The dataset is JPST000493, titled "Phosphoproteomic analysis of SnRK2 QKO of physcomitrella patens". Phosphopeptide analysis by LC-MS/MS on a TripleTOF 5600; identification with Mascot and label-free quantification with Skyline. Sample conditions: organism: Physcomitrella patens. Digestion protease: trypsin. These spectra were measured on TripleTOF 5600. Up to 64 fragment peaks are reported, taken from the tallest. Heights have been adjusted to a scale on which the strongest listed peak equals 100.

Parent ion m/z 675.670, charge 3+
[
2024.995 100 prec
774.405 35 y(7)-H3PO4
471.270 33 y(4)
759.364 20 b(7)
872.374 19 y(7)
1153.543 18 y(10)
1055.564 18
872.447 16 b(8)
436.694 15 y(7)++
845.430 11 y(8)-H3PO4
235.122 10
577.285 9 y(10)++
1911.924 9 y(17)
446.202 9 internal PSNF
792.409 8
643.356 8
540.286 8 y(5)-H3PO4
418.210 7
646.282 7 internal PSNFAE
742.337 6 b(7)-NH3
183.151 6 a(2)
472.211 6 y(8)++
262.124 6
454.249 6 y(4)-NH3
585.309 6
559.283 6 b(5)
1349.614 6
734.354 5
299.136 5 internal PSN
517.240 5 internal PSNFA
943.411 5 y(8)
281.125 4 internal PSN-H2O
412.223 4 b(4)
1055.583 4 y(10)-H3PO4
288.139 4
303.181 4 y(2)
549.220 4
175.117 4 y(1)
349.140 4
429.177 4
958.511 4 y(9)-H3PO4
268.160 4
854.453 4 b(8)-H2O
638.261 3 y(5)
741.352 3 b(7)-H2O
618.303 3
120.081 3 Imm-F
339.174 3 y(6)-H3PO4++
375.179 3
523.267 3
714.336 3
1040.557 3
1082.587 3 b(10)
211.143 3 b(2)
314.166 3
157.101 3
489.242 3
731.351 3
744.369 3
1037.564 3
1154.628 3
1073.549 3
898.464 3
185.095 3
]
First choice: IPSNFAEIPLAPHS[Phospho]PAQR (prob. 0.99)
Molecular formula: C88H138N25O28P; Calculated mass: 2023.9881 Da; Share of listed intensity explained: 75%; Backbone bonds with an ion: 12 of 17; Observed mass: 2023.988 Da; Order taken from the database: S3-N4, A6-E7, P9-L10, P12-H13, P15-A16